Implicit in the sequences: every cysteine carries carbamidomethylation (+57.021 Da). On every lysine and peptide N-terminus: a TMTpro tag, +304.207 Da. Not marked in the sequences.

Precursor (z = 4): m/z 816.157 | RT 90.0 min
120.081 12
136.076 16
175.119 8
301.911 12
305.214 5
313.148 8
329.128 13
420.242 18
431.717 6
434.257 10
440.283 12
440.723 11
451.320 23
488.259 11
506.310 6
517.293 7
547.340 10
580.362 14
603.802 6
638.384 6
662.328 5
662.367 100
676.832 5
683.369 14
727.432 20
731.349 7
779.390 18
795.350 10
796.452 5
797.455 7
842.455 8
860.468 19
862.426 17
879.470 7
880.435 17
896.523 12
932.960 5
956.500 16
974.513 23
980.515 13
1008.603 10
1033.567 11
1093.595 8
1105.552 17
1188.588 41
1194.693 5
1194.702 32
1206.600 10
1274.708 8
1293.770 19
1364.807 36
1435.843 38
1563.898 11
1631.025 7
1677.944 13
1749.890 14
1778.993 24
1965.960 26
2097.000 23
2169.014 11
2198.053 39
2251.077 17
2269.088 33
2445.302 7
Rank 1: DPFDTLATMTDQQREDITSSAQFALR
Certainty: very high
Next best: nothing close
Mods: only the fixed ones; Explained intensity: 30%; Bonds covered: 15 of 25; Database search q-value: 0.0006
Identified fragments:
120.081 12 F immonium
136.076 16 unassigned
175.119 8 y1
301.911 12 unassigned
305.214 5 whole tag
313.148 8 unassigned
329.128 13 unassigned
420.242 18 b1
431.717 6 unassigned
434.257 10 unassigned
440.283 12 unassigned
440.723 11 unassigned
451.320 23 unassigned
488.259 11 unassigned
506.310 6 y4
517.293 7 b2
547.340 10 unassigned
580.362 14 unassigned
603.802 6 unassigned
638.384 6 unassigned
662.328 5 unassigned
662.367 100 unassigned
676.832 5 unassigned
683.369 14 unassigned
727.432 20 unassigned
731.349 7 unassigned
779.390 18 b4
795.350 10 unassigned
796.452 5 unassigned
797.455 7 unassigned
842.455 8 unassigned
860.468 19 unassigned
862.426 17 b5-H2O
879.470 7 y8
880.435 17 b5
896.523 12 unassigned
932.960 5 y16++
956.500 16 unassigned
974.513 23 unassigned
980.515 13 y9
1008.603 10 unassigned
1033.567 11 unassigned
1093.595 8 y10
1105.552 17 unassigned
1188.588 41 unassigned
1194.693 5 unassigned
1194.702 32 unassigned
1206.600 10 unassigned
1274.708 8 unassigned
1293.770 19 unassigned
1364.807 36 unassigned
1435.843 38 unassigned
1563.898 11 unassigned
1631.025 7 unassigned
1677.944 13 unassigned
1749.890 14 y15
1778.993 24 unassigned
1965.960 26 y17
2097.000 23 y18
2169.014 11 b16
2198.053 39 y19
2251.077 17 y20-H2O
2269.088 33 y20
2445.302 7 unassigned
Looks chimeric with: TYNIVLGSGQVVLGMDM[Oxidation]GLR (3+), giving 683.369 (b3); 795.350 (y7); 796.452 (b4); 1008.603 (b6)

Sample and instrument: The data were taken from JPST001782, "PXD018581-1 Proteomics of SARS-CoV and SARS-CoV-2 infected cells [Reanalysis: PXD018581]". Sample conditions: organism: Homo sapiens; strain: H1299; material: cells. Cleavage enzyme: trypsin. Spectrometer: Q Exactive HF-X.